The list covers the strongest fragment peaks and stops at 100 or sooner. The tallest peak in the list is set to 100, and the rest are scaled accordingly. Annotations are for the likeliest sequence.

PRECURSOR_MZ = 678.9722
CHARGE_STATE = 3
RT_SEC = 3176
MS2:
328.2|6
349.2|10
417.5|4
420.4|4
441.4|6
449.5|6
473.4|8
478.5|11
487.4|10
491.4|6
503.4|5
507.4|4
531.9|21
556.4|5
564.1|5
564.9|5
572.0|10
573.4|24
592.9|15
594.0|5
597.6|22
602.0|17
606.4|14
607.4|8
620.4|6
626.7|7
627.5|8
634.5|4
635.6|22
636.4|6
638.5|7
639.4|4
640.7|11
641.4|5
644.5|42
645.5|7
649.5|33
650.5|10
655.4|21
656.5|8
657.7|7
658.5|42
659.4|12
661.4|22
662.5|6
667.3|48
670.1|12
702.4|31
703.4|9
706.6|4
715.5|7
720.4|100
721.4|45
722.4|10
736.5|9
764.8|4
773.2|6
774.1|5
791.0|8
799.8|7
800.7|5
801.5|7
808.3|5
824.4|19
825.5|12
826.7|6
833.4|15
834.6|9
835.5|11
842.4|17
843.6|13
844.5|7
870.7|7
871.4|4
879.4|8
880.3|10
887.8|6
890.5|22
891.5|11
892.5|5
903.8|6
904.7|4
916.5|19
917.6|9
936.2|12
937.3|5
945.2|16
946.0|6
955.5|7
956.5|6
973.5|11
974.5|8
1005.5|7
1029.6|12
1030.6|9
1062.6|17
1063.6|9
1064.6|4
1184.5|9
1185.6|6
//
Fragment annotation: 349.2 is y3 | 420.4 is y4 | 487.4 is b9++ | 491.4 is y5 | 503.4 is y10++ | 531.9 is y11++ | 573.4 is b11++ | 592.9 is b12-H2O++ | 597.6 is y12++ | 602.0 is b12++ | 606.4 is y6 | 638.5 is b6 | 649.5 is b13-H2O++ | 658.5 is b13++ | 702.4 is y7-H2O | 703.4 is y7-H2O isotope | 715.5 is b14++ | 720.4 is y7 | 721.4 is y7 isotope | 824.4 is b8-H2O | 825.5 is b8-H2O isotope | 833.4 is y8 | 834.6 is y8 isotope | 842.4 is b8 | 879.4 is b18++ | 890.5 is y9 | 891.5 is y9 isotope | 955.5 is b9-H2O | 973.5 is b9 | 974.5 is b9 isotope | 1005.5 is y10 | 1062.6 is y11 | 1063.6 is y11 isotope | 1184.5 is b12-H2O | 1185.6 is b12-H2O isotope
Ranking:
* ENGHTVGFMGDGINDAAAMK, probability 0.99
PTMs: none; Chemical formula: C84H131N25O30S2; Calculated mass: 2033.8935 Da; Precursor error: +0.6 ppm; Explained intensity: 50%; Backbone bonds with an ion: 12 of 19; Observed mass: 2033.895 Da; Order taken from the database: E1-V6, G7-F8, M19-K20

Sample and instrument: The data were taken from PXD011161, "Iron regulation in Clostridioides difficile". The sample originates from Clostridioides difficile 050-P50-2011. The sample: material: cells (cytoplasmic proteome); genotype: wild type; treatment: low iron; dose: 0.2 µM iron; time: exponential growth phase; medium: Clostridium difficile minimal medium (CDMM). The proteins underwent trypsin digestion. Mass spectrometer: LTQ Orbitrap Elite. Fragmentation method: CID. Low-resolution MS/MS; allow 0.5 m/z on fragment masses.